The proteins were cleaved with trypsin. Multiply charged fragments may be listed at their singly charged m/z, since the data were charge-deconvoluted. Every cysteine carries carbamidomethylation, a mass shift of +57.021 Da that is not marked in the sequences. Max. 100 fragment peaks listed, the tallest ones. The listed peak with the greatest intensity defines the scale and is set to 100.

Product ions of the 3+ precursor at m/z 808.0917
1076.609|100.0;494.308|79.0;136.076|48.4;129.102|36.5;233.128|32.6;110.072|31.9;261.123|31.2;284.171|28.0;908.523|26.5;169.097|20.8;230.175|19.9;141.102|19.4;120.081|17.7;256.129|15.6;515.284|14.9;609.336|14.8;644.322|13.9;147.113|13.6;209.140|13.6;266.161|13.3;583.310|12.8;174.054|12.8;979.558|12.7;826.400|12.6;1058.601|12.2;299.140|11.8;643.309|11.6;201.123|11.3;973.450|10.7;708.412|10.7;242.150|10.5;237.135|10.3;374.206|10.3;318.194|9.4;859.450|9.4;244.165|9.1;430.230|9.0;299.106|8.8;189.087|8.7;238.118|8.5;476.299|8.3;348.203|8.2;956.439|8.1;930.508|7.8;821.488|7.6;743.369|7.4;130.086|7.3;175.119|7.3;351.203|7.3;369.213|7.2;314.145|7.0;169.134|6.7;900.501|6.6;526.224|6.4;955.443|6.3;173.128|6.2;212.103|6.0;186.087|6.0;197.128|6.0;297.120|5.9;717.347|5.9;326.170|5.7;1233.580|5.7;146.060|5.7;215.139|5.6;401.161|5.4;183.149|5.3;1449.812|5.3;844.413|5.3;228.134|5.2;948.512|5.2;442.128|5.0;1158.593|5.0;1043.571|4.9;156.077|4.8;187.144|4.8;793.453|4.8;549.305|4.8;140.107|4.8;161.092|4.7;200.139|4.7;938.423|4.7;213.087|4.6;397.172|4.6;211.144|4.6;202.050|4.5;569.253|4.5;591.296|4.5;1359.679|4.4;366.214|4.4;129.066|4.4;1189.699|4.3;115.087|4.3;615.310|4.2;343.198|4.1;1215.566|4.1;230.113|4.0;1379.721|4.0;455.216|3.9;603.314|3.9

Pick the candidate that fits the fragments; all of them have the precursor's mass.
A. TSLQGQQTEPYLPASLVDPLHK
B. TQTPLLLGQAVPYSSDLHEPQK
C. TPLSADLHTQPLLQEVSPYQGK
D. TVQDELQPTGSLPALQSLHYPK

Answer: A
Per candidate, the matched b and y ions number 18 for A, 2 for B, 1 for C and 3 for D.

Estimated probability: 0.99
Matched peaks: 147.113 -> y(1) | 284.171 -> y(2) | 494.308 -> y(4) | 609.336 -> y(5) | 708.412 -> y(6) | 821.488 -> y(7) | 908.523 -> y(8) | 979.558 -> y(9) | 1076.609 -> y(10) | 1189.699 -> y(11) | 1449.812 -> y(13) | 189.087 -> b(2) | 430.230 -> b(4) | 615.310 -> b(6) | 743.369 -> b(7) | 844.413 -> b(8) | 973.450 -> b(9) | 1233.580 -> b(11) | 129.102 -> y(1)-H2O | 130.086 -> y(1)-NH3 | 266.161 -> y(2)-H2O | 476.299 -> y(4)-H2O | 1058.601 -> y(10)-H2O | 826.400 -> b(8)-H2O | 955.443 -> b(9)-H2O | 956.439 -> b(9)-NH3 | 1215.566 -> b(11)-H2O | 161.092 -> a(2) | 141.102 -> int(PA-CO) | 169.097 -> int(PA) | 173.128 -> int(SL-CO) | 183.149 -> int(LP-CO) | 186.087 -> int(QG) | 201.123 -> int(SL) | 211.144 -> int(LP) | 212.103 -> int(QT-H2O) | 213.087 -> int(DP) | 230.113 -> int(QT) | 233.128 -> int(PY-CO) | 238.118 -> int(PAS-H2O) | 242.150 -> int(LQ) | 256.129 -> int(PAS) | 261.123 -> int(PY) | 314.145 -> int(QGQ) | 326.170 -> int(DPL) | 348.203 -> int(PLH) | 369.213 -> int(LPAS) | 374.206 -> int(PYL) | 583.310 -> int(PASLVD) | 110.072 -> Imm-H | 136.076 -> Imm-Y